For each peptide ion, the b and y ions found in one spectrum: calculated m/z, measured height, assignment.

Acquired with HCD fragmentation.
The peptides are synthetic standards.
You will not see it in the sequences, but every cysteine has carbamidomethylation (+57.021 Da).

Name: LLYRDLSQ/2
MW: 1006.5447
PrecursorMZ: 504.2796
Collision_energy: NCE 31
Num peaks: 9
147.076 24 y1
227.175 8 b2
234.108 17 y2
618.321 8 y5
661.367 19 b5
774.451 16 b6
781.384 100 y6
861.483 28 b7
894.468 27 y7

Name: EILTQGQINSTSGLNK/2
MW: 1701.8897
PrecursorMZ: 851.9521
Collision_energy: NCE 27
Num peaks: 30
147.113 7 y1
243.134 55 b2
261.156 24 y2
356.218 21 b3
374.240 4 y3
431.261 14 y4
457.266 12 b4
518.293 19 y5
585.324 6 b5
619.341 12 y6
623.823 12 y12++
642.346 6 b6
674.347 24 y13++
706.373 21 y7
730.889 25 y14++
770.404 7 b7
787.431 2 y15++
820.416 61 y8
883.488 6 b8
933.500 42 y9
997.531 2 b9
1061.559 17 y10
1084.563 2 b10
1118.580 100 y11
1185.611 1 b11
1246.639 34 y12
1329.664 4 b13
1347.686 43 y13
1442.749 2 b14
1460.770 12 y14

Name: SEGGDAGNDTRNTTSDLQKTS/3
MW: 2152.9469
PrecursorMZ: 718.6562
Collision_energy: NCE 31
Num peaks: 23
207.098 5 y2
217.082 67 b2
274.103 11 b3
331.125 4 b4
335.193 20 y3
446.152 7 b5
463.251 6 y4
517.189 2 b6
576.335 5 y5
676.344 13 y12++
691.362 2 y6
733.858 4 y13++
778.394 6 y7
790.879 7 y14++
819.390 29 y15++
854.908 32 y16++
879.442 5 y8
912.422 11 y17++
940.933 12 y18++
969.443 100 y19++
1024.959 3 b20++
1033.965 2 y20++
1060.429 2 b11

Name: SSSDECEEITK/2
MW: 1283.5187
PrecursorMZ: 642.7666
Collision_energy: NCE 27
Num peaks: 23
147.113 25 y1
175.071 78 b2
248.160 59 y2
262.103 4 b3
361.245 24 y3
377.130 17 b4
390.184 3 y6++
454.705 10 y7++
490.287 24 y4
506.173 9 b5
512.219 7 y8++
555.735 45 y9++
599.251 18 y10++
619.330 31 y5
666.204 3 b6
779.360 85 y6
795.246 3 b7
908.403 59 y7
924.289 7 b8
1023.430 64 y8
1110.462 100 y9
1138.421 2 b10
1197.494 4 y10

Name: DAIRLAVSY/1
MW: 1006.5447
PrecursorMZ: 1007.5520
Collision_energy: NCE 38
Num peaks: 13
182.081 9 y1
187.071 34 b2
269.113 21 y2
300.155 62 b3
456.257 74 b4
552.303 60 y5
569.341 14 b5
640.378 25 b6
708.404 12 y6
739.446 15 b7
821.488 7 y7
826.478 16 b8
892.525 100 y8

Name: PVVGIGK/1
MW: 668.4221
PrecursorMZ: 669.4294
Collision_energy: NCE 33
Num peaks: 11
147.113 6 y1
197.128 53 b2
204.134 32 y2
296.197 24 b3
317.218 16 y3
353.218 100 b4
374.240 71 y4
466.302 30 b5
473.308 70 y5
523.324 6 b6
572.377 8 y6